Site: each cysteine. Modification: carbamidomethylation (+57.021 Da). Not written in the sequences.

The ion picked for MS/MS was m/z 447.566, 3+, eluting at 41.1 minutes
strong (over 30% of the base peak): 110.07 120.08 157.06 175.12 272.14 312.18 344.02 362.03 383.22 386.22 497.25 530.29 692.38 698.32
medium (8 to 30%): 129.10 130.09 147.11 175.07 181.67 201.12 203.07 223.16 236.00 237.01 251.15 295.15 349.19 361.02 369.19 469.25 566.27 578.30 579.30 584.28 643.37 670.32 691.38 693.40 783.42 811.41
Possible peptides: {"RDPQSNLFAHR": "99%"}
Modifications: none; Molecular formula: C57H89N21O17; Theoretical neutral mass: 1339.6745 Da; Cleavages seen: 9 of 10; Protein: Glutamate--tRNA ligase (gltX, P9WFV9); Residues: 261-271; Organism: Mycobacterium tuberculosis
Peak annotations:
- Imm-H, 110.07
- Imm-F, 120.08
- y1+, 175.12
- b2+, 272.14
- y2-NH3+, 295.15
- y2+, 312.18
- b3+, 369.19
- y3+, 383.22
- a4+, 469.25
- b4+, 497.25
- y4+, 530.29
- b5-H2O+, 566.27
- b5+, 584.28
- y5+, 643.37
- b6+, 698.32
- a7+, 783.42
- b7+, 811.41

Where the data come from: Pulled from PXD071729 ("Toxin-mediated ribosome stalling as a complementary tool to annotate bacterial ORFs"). The sample is from Mycobacterium tuberculosis H37Rv. The protein sample was treated with trypsin for digestion. Run on Orbitrap Eclipse.